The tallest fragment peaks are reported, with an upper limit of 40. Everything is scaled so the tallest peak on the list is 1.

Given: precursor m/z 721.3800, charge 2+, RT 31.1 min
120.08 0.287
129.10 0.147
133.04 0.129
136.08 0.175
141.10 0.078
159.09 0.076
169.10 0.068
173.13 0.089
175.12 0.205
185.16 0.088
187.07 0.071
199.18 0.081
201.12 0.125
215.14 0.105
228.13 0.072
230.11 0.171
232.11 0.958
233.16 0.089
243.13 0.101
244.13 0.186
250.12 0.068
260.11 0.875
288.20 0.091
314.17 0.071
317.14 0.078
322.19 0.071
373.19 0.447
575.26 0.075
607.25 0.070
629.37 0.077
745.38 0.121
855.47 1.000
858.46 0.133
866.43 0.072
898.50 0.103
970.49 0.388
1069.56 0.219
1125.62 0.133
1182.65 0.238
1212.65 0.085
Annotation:
133.04	a1
175.12	y1
228.13	int(QV)
232.11	a2
260.11	b2
373.19	b3
629.37	y5
855.47	y7
970.49	y8
1069.56	y9
1182.65	y10
Assignment: C(cam)VLVDPEQVVQR (0.99)
Formula: C61H104N18O20S; Calculated mass: 1440.7395 Da; Protein: Interleukin-18-binding protein (IL18BP, O95998); Position in protein: 150-161; Species: Homo sapiens; Measured neutral mass: 1440.745 Da; Residues the ladder does not order: C1-V2, P6-E7, Q8-Q11

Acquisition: Sample source (organism): Homo sapiens. Recorded for this sample: material: urine; clinical group: healthy; extract: protein fraction (ultrafiltration retentate, digested); fraction: fraction 3-5; method: LC-MS/MS, Q Exactive. Frag. method: HCD.